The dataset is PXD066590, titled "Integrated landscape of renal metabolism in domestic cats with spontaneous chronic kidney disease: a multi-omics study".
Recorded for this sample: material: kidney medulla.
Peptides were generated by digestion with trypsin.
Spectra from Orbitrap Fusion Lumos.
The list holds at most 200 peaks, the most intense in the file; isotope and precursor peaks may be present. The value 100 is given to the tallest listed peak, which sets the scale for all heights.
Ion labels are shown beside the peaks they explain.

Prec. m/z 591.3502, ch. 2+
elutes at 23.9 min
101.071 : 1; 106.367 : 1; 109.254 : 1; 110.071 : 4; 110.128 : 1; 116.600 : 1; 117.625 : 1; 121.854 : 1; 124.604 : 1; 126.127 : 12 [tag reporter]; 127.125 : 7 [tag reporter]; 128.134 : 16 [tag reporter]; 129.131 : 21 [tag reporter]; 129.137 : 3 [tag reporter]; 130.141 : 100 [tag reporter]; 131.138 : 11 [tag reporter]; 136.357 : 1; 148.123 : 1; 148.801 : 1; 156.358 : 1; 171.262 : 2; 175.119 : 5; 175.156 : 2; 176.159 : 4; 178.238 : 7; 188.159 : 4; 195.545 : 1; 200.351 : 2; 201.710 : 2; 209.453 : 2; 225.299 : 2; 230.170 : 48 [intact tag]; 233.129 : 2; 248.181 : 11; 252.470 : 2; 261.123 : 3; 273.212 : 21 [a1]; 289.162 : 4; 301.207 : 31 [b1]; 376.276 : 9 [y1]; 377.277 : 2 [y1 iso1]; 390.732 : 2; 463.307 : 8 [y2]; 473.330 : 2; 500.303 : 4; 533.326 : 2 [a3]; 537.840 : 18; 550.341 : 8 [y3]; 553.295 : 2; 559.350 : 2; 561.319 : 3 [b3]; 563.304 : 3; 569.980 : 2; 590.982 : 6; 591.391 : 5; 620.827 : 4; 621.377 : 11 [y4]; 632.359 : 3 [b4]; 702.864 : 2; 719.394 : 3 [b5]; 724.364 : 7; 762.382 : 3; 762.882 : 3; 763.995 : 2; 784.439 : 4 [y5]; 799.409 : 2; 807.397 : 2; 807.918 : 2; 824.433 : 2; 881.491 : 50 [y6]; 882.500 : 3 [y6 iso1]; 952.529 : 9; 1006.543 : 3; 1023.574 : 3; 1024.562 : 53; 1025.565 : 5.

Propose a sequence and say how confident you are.
- (+229.16)-APYASSK(+229.16) (0.99)

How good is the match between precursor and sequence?
The calculated m/z is 591.3502, so the error is +0.1 ppm.

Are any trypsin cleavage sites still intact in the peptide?
None present.

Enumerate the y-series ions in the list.
y1, y2, y3, y4, y5 and y6.